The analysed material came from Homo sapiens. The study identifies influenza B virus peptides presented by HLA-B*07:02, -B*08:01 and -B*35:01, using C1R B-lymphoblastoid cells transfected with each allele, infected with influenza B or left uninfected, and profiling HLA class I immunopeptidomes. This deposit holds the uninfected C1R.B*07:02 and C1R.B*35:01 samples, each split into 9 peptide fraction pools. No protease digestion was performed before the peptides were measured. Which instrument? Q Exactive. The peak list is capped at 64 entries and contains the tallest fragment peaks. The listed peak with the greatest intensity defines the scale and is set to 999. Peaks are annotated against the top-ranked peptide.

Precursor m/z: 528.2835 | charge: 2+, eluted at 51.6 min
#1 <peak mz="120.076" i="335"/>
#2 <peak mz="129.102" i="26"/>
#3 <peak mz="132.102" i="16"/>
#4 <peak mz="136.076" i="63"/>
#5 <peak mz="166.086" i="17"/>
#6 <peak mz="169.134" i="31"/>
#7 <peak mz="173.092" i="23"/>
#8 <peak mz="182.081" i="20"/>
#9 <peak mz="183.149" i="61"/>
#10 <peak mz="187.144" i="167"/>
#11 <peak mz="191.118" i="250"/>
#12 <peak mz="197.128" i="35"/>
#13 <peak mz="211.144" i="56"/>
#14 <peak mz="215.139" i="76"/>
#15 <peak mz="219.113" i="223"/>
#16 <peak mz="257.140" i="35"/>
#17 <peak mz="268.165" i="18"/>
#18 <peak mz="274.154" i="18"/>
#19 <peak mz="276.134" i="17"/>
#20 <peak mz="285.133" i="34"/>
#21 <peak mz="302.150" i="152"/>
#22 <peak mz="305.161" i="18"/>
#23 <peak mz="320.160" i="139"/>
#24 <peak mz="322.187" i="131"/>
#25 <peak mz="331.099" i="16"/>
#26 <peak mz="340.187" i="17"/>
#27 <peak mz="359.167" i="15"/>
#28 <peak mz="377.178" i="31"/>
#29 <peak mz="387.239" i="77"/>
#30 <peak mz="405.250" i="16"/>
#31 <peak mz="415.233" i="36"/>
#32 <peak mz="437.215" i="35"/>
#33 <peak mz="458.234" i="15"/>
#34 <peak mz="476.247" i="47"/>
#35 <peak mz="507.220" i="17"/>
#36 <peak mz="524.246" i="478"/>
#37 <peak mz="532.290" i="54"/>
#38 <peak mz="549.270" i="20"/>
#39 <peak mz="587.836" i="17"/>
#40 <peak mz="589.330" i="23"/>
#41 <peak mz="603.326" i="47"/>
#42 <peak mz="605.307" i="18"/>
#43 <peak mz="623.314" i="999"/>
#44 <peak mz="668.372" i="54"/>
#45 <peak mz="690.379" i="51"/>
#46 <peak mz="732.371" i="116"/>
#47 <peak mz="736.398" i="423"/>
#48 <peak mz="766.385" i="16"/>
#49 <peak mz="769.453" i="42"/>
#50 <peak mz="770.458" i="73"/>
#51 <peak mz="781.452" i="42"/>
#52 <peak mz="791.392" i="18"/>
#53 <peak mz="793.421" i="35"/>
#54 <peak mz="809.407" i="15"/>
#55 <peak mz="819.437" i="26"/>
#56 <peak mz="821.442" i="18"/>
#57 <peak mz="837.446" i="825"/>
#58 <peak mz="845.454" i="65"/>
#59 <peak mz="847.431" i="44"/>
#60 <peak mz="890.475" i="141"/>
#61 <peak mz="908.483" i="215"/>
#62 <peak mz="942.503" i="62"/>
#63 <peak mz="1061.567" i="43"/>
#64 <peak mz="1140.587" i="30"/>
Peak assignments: y1 +F at 166.086 | y2 +R at 322.187 | y3 +D at 437.215 | y4 +S at 524.246 | y5 +V at 623.314 | y6 +L at 736.398 | y7 +T at 837.446 | y8 +A at 908.483 | b2 +FA at 219.113 | b3 +T at 320.160 | b8 at 890.475 | y2-NH3 at 305.161 | y4-NH3 at 507.220 | y5-H2O at 605.307 | y7-H2O at 819.437 | b3-H2O at 302.150 | b4-H2O at 415.233 | a2 at 191.118 | AT internal at 173.092 | TL-CO internal at 187.144 | TL-H2O internal at 197.128 | TL internal at 215.139 | SDR internal at 359.167 | VSDR internal at 458.234
Assignment: FATLVSDRF [very strong]
Chemical formula: C49H74N12O14
Error: +7.3 ppm
Backbone bonds with an ion: 8 of 8
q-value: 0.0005
Source protein: Nuclear pore complex protein Nup85 (NUP85, Q9BW27)
Observed mass: 1054.552 Da